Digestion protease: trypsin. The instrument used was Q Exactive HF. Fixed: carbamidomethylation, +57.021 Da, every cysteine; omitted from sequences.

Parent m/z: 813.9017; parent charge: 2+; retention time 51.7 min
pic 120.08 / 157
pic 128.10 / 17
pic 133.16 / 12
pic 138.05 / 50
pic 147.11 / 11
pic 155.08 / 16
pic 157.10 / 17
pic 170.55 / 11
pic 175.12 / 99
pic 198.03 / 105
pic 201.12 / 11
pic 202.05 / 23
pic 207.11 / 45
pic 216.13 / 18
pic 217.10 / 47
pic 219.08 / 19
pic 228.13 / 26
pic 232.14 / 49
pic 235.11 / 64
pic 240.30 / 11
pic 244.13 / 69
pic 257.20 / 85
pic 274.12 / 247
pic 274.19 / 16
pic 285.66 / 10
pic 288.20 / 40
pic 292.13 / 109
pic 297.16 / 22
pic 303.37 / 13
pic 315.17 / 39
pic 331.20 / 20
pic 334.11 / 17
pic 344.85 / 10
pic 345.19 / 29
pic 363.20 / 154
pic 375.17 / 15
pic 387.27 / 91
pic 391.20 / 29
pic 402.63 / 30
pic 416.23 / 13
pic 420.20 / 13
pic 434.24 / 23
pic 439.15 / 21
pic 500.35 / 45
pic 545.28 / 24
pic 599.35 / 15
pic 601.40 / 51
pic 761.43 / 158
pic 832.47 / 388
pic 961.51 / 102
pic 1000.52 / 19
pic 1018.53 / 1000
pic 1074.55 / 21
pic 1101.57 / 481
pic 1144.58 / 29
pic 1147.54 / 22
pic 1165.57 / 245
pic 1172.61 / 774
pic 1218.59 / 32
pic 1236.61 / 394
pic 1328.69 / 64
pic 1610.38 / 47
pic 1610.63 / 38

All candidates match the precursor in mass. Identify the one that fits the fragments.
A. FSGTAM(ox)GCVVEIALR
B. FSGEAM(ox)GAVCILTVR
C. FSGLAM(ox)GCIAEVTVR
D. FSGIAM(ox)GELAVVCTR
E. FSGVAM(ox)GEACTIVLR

Answer: E

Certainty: 0.99
Peak annotations: 120.08 = imm. F; 157.10 = internal-GV; 175.12 = y1; 207.11 = a2; 217.10 = b2-H2O; 219.08 = internal-AM(ox); 228.13 = internal-GVA; 235.11 = b2; 244.13 = internal-SGV; 274.12 = b3-H2O; 288.20 = y2; 292.13 = b3; 315.17 = internal-SGVA; 334.11 = internal-M(ox)GE; 363.20 = a4; 375.17 = internal-CTI; 387.27 = y3; 391.20 = b4; 500.35 = y4; 601.40 = y5; 761.43 = y6; 832.47 = y7; 961.51 = y8; 1000.52 = y9-H2O; 1018.53 = y9; 1101.57 = y10-CH4SO; 1165.57 = y10; 1172.61 = y11-CH4SO; 1218.59 = y11-H2O; 1236.61 = y11; 1328.69 = y13-CH4SO